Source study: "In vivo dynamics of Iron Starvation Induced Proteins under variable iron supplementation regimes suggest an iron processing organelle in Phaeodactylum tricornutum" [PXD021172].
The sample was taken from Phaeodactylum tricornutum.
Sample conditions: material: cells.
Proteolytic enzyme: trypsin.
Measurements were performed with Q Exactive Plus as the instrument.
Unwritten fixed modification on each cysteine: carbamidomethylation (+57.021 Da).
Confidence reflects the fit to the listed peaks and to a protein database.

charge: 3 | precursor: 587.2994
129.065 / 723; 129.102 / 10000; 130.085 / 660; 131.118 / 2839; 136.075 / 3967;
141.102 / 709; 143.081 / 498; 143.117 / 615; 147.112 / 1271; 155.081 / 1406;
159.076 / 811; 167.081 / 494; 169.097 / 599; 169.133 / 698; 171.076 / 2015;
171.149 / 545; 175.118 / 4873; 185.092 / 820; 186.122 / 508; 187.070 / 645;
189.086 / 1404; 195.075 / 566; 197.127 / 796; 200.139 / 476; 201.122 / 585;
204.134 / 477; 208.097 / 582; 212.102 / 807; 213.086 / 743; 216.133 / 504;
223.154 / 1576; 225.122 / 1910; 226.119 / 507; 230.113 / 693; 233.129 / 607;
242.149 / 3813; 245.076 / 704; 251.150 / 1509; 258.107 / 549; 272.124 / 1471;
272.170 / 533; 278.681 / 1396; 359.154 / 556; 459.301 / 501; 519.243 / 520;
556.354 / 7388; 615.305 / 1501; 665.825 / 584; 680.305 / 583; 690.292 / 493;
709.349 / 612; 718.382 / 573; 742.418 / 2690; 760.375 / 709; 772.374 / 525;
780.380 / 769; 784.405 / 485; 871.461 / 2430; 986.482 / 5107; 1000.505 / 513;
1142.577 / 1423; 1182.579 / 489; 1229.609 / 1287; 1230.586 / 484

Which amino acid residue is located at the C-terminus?
Arginine (R)

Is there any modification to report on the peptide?
The answer is no.

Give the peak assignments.
556.354: y_5
986.482: y_9
175.118: y_1
242.149: b_2
742.418: y_7
871.461: y_8
171.076: int TS-H2O
225.122: b_2-NH3
615.305: y_12++
272.124: int GVD
1142.577: y_11
155.081: int PG
189.086: int TS
278.681: y_5++
1229.609: y_12
159.076: int EG-CO
212.102: int QT-H2O
245.076: int DE
230.113: int QT
187.070: int EG
709.349: y_14++
665.825: y_13++
359.154: int SGVD
186.122: int GK
459.301: y_4

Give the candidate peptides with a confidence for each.
LQTSTSGVDEGEPGKVR
Confidence: almost certain, 99%
Other contenders: -

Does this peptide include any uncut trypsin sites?
The peptide has 1, after K15.

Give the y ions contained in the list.
y1, y4, y5, y7, y8, y9, y11, y12, y13 and y14.

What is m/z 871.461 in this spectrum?
m/z 871.461 corresponds to y_8, i.e. the last 8 residues (EGEPGKVR), charge 1+.

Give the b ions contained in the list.
b2.